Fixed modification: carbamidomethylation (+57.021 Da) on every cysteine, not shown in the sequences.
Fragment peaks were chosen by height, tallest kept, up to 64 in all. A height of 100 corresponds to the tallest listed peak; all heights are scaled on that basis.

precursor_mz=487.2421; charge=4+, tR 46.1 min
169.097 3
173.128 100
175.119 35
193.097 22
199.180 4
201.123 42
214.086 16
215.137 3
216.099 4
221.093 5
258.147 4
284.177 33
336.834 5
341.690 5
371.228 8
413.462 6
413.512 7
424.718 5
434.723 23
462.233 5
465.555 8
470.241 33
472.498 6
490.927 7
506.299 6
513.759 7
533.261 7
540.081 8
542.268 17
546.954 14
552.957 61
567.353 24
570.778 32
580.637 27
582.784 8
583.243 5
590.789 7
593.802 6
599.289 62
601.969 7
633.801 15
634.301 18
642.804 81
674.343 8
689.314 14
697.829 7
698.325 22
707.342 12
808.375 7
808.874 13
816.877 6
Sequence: SLLGYQSGGGSAGEDHVRR
Probability: 99%
Could also be: none
Formula: C80H128N28O29
Monoisotopic mass: 1944.9402 Da
Matched intensity: 67%
Cleavages seen: 14 of 18
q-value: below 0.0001
Residues the ladder does not order: S1-L2, Y5-Q6, G13-E14, H16-V17
Fragment annotation: a(2) = 173.128, y(13)++ = 642.804, y(12)++ = 599.289, b(2) = 201.123, y(1) = 175.119, y(4)++ = 284.177, y(8)++ = 470.241, y(11)++ = 570.778, y(7)++ = 434.723, int GY-CO = 193.097, y(14)-NH3++ = 698.325, y(13)-H2O++ M+1 = 634.301, y(10)++ = 542.268, y(13)-H2O++ = 633.801, b(4) = 371.228, y(9)++ = 513.759, y(10)-H2O++ = 533.261, y(14)-H2O++ = 697.829, b(17)++ = 808.375, y(16)++ = 816.877, y(5)++ = 341.690, int GY = 221.093, int LGYQ = 462.233, int QS = 216.099

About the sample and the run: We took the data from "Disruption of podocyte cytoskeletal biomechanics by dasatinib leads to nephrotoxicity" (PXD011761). The sample was taken from Mus musculus. Conditions of this sample: strain: conditionally immortalized mouse podocyte line; material: differentiated podocytes (cultured cells); treatment: dasatinib; dose: 2 µM; time: 1 h treatment; extract: phosphotyrosine immunoprecipitation, in-gel trypsin digest. Proteolytic enzyme: trypsin. MS used: Q Exactive.